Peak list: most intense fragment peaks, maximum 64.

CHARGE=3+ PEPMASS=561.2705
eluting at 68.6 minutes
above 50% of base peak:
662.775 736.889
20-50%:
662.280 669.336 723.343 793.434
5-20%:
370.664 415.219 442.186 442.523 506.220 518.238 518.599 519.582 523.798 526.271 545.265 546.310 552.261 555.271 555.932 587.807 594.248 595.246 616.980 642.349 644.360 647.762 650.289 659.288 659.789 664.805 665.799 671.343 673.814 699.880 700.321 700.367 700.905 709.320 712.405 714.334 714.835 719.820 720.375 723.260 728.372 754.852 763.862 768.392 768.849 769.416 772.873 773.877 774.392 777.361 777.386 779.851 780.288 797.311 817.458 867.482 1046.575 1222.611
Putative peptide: HVVFGEVVDGMDIVK plus a calcium ion in place of two protons (+37.947 Da), site not determined 45%; HVVFGEVVDGMDLVK and a calcium ion in place of two protons (+37.947 Da), position not fixed by the fragments 45%
These differ only by I and L, which have the same mass.
Peak assignments, assuming the first:
* 673.814 = y12²⁺
* 723.343 = y13²⁺
* 772.873 = y14²⁺
* 669.336 = b6
* 768.392 = b7
* 867.482 = b8
* 662.280 = b12²⁺
* 644.360 = y6-H2O
* 797.311 = y7-H2O
* 664.805 = y12-H2O²⁺
* 714.334 = y13-H2O²⁺
* 714.835 = y13-NH3²⁺
* 763.862 = y14-H2O²⁺
* 555.271 = p-H2O³⁺

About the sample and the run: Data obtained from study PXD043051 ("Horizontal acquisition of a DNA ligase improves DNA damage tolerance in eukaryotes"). Sample species: Adineta vaga. Recorded for this sample: material: whole animal soluble protein extract. Protease for the digest: trypsin. Analysis was carried out on timsTOF Pro.